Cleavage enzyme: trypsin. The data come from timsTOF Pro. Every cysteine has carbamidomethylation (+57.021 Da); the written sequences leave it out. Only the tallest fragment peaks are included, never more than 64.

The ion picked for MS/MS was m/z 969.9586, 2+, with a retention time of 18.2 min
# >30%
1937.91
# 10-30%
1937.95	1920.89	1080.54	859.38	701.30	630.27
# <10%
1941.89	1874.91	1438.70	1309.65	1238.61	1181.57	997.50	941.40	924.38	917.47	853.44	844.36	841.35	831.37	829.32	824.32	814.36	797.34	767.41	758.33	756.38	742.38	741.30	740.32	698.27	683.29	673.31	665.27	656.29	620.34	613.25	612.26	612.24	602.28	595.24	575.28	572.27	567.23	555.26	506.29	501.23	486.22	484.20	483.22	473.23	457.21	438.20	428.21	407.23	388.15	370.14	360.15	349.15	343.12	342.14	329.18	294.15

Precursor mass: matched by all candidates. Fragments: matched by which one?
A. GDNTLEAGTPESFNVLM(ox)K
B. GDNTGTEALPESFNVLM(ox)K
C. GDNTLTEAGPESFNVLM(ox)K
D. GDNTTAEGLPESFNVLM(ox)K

Option A. Totals of matched b and y ions: 16 for A, 8 for B, 11 for C and 8 for D.

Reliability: very high
Ion assignments: 294.15: y(2); 407.23: y(3); 506.29: y(4); 620.34: y(5); 767.41: y(6); 1080.54: y(9); 1181.57: y(10); 1238.61: y(11); 1309.65: y(12); 1438.70: y(13); 388.15: b(4); 501.23: b(5); 630.27: b(6); 701.30: b(7); 758.33: b(8); 859.38: b(9); 370.14: b(4)-H2O; 483.22: b(5)-H2O; 484.20: b(5)-NH3; 612.26: b(6)-H2O; 613.25: b(6)-NH3; 683.29: b(7)-H2O; 740.32: b(8)-H2O; 741.30: b(8)-NH3; 841.35: b(9)-H2O; 360.15: a(4); 473.23: a(5); 602.28: a(6); 349.15: SFN internal